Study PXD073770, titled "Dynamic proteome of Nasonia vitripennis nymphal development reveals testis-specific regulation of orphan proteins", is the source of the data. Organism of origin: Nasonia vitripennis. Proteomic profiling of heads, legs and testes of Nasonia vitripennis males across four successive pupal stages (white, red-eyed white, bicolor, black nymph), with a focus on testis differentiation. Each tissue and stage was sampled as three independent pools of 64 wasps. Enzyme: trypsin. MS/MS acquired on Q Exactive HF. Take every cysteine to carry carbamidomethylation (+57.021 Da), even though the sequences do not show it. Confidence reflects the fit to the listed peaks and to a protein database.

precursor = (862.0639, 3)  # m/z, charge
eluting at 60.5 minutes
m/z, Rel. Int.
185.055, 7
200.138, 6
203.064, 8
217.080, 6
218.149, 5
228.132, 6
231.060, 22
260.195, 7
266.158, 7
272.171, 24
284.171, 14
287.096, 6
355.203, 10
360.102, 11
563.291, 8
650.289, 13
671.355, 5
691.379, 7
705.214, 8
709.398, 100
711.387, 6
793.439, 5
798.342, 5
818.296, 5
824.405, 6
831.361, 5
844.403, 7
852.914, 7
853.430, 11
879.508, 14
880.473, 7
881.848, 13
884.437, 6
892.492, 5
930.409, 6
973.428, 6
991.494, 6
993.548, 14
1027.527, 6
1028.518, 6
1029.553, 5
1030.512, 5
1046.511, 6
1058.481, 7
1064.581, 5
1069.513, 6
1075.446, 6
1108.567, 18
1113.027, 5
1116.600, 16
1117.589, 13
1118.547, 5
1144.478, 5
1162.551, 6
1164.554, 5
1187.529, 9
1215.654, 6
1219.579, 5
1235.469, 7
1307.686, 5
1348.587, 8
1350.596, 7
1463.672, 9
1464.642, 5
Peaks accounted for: 284.171 = y2 +HK, 709.398 = y6, 355.203 = y6^2, 879.508 = y8 +GL, 993.548 = y9 +N, 1108.567 = y10 +D, 1069.513 = y18^2, 1113.027 = y19^2 +S, 231.060 = b2 +DD, 360.102 = b3 +E, 705.214 = b6 +SEE, 818.296 = b7 +L, 1075.446 = b9 +KE, 1235.469 = b10 +C, 881.848 = b15^2, 266.158 = y2-H2O, 691.379 = y6-H2O, 203.064 = a2, 200.138 = NI-CO internal, 217.080 = ES internal, 228.132 = NI internal, 287.096 = DNG internal, 563.291 = PTNIH internal
Likeliest peptide: DDESEELKECLQDNGLPTNIHK (99%)
Theoretical neutral mass: 2583.1759 Da; Mass error: -2.3 ppm; Share of listed intensity explained: 51%; Backbone bonds with an ion: 13 of 21; Measured neutral mass: 2583.170 Da